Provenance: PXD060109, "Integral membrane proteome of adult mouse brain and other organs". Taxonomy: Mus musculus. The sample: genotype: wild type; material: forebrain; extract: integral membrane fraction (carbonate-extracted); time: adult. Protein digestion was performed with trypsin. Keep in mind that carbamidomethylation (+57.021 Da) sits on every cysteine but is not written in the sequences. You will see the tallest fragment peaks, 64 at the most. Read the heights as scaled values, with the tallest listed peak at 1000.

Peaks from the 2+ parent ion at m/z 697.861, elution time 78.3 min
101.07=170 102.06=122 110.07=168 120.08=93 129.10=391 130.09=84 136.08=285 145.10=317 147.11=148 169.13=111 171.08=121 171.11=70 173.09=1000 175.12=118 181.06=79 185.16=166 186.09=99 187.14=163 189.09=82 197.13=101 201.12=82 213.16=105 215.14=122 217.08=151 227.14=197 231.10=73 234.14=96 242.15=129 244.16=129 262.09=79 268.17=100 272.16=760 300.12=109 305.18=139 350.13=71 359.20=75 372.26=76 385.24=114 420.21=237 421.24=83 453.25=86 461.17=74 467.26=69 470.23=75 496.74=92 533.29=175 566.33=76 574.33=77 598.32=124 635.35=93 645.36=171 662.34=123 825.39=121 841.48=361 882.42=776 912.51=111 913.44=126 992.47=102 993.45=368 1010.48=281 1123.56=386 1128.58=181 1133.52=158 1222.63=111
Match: TAVLQGYEIDASK
Certainty: firm
PTMs: none | Intensity explained: 64% | Bonds covered: 11 of 12 | Source protein: Teneurin-4 (Tenm4, Q3UHK6) | Protein positions: 1157-1169 | Order taken from the database: T1-A2
Explained peaks:
Q immonium	101.07
E immonium	102.06
y1-H2O	129.10
y1-NH3	130.09
Y immonium	136.08
a2	145.10
y1	147.11
int. AV	171.11
b2	173.09
int. VL-CO	185.16
int. QG	186.09
int. VL	213.16
y2	234.14
int. LQ	242.15
a3	244.16
b3	272.16
y3	305.18
int. GYE	350.13
b4	385.24
y4	420.21
y9-H2O^2+	496.74
y5	533.29
y6	662.34
y7	825.39
y8	882.42
y9-H2O	992.47
y9-NH3	993.45
y9	1010.48
y10	1123.56
y11	1222.63